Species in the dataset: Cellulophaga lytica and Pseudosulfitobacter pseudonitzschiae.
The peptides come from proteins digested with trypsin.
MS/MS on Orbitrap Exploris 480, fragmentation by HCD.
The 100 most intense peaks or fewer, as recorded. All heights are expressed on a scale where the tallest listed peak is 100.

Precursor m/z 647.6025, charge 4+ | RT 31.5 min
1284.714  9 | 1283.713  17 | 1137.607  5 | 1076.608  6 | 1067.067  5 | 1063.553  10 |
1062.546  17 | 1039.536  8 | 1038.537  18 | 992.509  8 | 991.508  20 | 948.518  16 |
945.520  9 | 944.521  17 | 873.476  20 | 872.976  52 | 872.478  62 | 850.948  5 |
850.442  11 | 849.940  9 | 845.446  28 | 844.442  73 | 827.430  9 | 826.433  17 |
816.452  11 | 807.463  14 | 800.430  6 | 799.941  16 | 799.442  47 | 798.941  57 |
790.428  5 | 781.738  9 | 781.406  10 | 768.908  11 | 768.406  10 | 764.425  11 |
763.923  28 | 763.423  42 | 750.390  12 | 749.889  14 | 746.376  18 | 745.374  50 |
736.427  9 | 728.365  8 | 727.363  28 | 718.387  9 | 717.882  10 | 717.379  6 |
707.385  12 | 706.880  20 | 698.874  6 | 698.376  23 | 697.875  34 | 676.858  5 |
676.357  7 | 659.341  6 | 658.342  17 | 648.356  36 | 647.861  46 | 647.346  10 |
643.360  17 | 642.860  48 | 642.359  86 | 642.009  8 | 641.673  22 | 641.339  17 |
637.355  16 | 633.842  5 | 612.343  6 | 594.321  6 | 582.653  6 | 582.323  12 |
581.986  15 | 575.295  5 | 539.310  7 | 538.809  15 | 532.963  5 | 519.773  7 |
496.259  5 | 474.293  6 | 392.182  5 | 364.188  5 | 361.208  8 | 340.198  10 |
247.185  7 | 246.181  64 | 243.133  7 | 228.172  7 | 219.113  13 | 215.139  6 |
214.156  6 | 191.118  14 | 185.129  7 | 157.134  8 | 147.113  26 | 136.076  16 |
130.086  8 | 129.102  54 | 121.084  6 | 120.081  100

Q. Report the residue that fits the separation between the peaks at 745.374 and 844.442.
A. The separation is 99.068, consistent with valine (V) at residue mass 99.068.

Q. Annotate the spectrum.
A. 120.081 F immonium; 121.084 F immonium isotope; 129.102 y1-H2O; 130.086 y1-NH3; 136.076 Y immonium; 147.113 y1; 157.134 internal AI-CO; 185.129 internal AI; 191.118 internal FA-CO; 215.139 internal IE-CO; 219.113 internal FA; 228.172 b2; 243.133 internal IE; 246.181 y2; 247.185 y2 isotope; 340.198 internal PNK; 361.208 y3; 364.188 b7-H2O++; 392.182 internal YLD; 474.293 y4; 496.259 b9++; 532.963 y14+++; 581.986 y15+++; 582.323 y15+++ isotope; 582.653 y15+++ 2nd isotope; 633.842 y11-NH3++; 637.355 y5; 642.359 y11++; 642.860 y11++ isotope; 643.360 y11++ 2nd isotope; 658.342 b6; 659.341 b6 isotope; 697.875 y12-H2O++; 698.376 y12-H2O++ isotope; 698.874 y12-H2O++ 2nd isotope; 706.880 y12++; 707.385 y12++ isotope; 717.379 a7; 727.363 b7-H2O; 728.365 b7-H2O isotope; 736.427 y6; 745.374 b7; 746.376 b7 isotope; 763.423 y13++; 763.923 y13++ isotope; 764.425 y13++ 2nd isotope; 781.406 b21+++; 781.738 b21+++ isotope; 790.428 y7-NH3; 798.941 y14++; 799.442 y14++ isotope; 799.941 y14++ 2nd isotope; 807.463 y7; 816.452 a8; 826.433 b8-H2O; 827.430 b8-H2O isotope; 844.442 b8; 845.446 b8 isotope; 872.478 y15++; 872.976 y15++ isotope; 873.476 y15++ 2nd isotope; 944.521 y8; 945.520 y8 isotope; 991.508 b9; 992.509 b9 isotope; 1062.546 b10; 1063.553 b10 isotope; 1283.713 y11; 1284.714 y11 isotope

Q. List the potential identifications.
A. KVDLSDSVFAIEPNKHAVYLDVK [0.99]